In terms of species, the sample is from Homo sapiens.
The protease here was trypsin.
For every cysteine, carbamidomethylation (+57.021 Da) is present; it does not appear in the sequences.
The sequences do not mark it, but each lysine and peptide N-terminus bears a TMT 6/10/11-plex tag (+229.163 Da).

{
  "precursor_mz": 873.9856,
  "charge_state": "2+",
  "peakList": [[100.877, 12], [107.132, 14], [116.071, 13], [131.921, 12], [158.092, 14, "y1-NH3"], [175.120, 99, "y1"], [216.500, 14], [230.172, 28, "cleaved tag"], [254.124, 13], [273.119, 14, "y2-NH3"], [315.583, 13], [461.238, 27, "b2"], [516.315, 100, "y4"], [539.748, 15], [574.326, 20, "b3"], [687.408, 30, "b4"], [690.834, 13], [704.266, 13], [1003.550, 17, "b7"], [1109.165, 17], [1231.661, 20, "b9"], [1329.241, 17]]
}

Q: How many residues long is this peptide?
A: 13 residues.

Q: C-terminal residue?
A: That is arginine (R).

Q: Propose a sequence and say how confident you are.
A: ACILNTTLDLLDR
Match probability: 99%

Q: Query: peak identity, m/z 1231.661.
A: The annotation at m/z 1231.661 is b9, which stands for the first 9 residues (ACILNTTLD), charge 1+.

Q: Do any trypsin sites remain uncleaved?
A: Zero.

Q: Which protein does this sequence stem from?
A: Isochorismatase domain-containing protein 2 (ISOC2, Q96AB3), residues 113 to 125.

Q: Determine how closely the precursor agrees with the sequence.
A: Since the calculated m/z is 873.9847, the error works out to +1.0 ppm.